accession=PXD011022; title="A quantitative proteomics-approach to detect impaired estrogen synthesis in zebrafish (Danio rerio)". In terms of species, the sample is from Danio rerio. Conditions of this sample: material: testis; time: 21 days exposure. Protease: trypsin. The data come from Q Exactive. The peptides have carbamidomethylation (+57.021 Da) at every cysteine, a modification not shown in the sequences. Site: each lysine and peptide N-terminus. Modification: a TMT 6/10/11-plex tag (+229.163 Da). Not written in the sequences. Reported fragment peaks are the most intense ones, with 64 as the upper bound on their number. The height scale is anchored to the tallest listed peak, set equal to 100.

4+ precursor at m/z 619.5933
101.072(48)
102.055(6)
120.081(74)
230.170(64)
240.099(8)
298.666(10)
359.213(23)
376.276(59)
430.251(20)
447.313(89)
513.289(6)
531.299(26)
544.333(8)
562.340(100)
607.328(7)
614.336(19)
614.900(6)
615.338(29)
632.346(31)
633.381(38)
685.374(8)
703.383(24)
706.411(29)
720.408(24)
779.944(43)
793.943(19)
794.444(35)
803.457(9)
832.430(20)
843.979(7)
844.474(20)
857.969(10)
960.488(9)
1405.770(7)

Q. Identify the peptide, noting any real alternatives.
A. EATTAEQLRPLFQQADAK
Estimated probability: 0.99
Other contenders: none in contention

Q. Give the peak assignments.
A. 376.28 -> y1; 447.31 -> y2; 562.34 -> y3; 633.38 -> y4; 359.21 -> b1; 430.25 -> b2; 531.30 -> b3; 632.35 -> b4; 703.38 -> b5; 832.43 -> b6; 960.49 -> b7; 615.34 -> b9(2+); 720.41 -> b11(2+); 793.94 -> b12(2+); 857.97 -> b13(2+); 544.33 -> y3-H2O; 513.29 -> b3-H2O; 614.34 -> b4-H2O; 685.37 -> b5-H2O; 101.07 -> Imm-Q; 102.06 -> Imm-E; 120.08 -> Imm-F; 230.17 -> tag ion; 794.44 -> b12(2+) isotope